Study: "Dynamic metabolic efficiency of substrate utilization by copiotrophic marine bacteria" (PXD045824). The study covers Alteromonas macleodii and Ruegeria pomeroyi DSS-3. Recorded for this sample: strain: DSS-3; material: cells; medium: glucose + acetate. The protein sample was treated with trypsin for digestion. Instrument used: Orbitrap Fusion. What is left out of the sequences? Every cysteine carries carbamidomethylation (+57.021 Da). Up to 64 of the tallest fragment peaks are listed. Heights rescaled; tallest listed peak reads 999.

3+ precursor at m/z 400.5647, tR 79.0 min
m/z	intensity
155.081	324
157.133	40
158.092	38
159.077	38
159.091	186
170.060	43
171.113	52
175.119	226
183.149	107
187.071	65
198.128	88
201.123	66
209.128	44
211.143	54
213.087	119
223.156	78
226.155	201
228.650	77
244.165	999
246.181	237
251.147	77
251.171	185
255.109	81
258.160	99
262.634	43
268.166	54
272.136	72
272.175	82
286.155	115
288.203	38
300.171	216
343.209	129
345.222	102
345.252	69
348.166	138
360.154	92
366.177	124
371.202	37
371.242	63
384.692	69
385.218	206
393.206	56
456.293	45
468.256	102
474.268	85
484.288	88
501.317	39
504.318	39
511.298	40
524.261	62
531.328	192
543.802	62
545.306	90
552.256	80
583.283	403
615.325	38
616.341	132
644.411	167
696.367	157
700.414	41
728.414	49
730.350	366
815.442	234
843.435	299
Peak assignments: y2 at 244.165 | b7 at 843.435 | a7 at 815.442 | b3 at 385.218 | y2-H2O at 226.155 | b6 at 696.367 | internal DRVP at 468.256 | internal PDF at 360.154 | b4 at 484.288 | a2 at 201.123 | y9++ at 543.802 | a4 at 456.293 | y4 at 504.318 | internal DRV at 371.202
Matches:
* IDRVPDFIPK (prob. 99%)
Mods: none | Chemical formula: C56H90N14O15 | Calculated mass: 1198.6710 Da | Error: +1.1 ppm | Share of listed intensity explained: 33% | Backbone bonds with an ion: 6 of 9 | Protein: Uncharacterized protein (SPOA0123, Q5LLA3) | Measured neutral mass: 1198.672 Da | Residues the ladder does not order: D2-R3, P5-D6, P9-K10